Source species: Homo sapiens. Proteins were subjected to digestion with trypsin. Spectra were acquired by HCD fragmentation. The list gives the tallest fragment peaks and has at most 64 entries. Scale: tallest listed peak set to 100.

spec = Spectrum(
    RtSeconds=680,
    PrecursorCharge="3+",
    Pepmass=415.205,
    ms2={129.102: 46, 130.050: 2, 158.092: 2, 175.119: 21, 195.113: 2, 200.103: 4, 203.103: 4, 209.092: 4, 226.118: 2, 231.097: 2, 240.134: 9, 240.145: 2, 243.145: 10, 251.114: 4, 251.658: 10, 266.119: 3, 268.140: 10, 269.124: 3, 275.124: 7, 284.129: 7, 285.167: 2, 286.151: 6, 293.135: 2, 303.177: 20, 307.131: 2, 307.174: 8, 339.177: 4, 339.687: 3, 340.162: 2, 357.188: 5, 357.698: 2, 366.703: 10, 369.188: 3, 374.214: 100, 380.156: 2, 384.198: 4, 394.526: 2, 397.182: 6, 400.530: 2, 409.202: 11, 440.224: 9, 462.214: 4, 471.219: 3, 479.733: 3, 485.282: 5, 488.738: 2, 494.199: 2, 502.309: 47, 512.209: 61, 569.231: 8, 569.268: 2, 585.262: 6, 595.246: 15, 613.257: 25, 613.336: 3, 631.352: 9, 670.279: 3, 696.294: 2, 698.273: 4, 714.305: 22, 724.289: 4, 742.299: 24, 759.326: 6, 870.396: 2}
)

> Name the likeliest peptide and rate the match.
[-17.0265]-QREDTEKAQR (very strong)

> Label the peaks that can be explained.
y1 175.119; y2 303.177; y3 374.214; y4 502.309; y4++ 251.658; y5 631.352; y6++ 366.703; y8++ 488.738; b2 268.140; b3 397.182; b4 512.209; b5 613.257; b5++ 307.131; b6 742.299; b7 870.396; b8++ 471.219; y1-NH3 158.092; y2-H2O 285.167; y2-NH3 286.151; y3-NH3 357.188; y4-NH3 485.282; y4-NH3++ 243.145; y5-H2O 613.336; y5-H2O++ 307.174; y6-H2O++ 357.698; y8-H2O++ 479.733; b2-NH3 251.114; b3-NH3 380.156; b4-H2O 494.199; b5-H2O 595.246; b6-H2O 724.289; b8-H2O++ 462.214; a2 240.145; a3 369.188; a5 585.262; a6 714.305; prec-H2O+++ 409.202; int AQ 200.103; int TE-CO 203.103; int TE 231.097

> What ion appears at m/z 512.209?
The peak at m/z 512.209 is b4: the first 4 residues (QRED), charge 1+.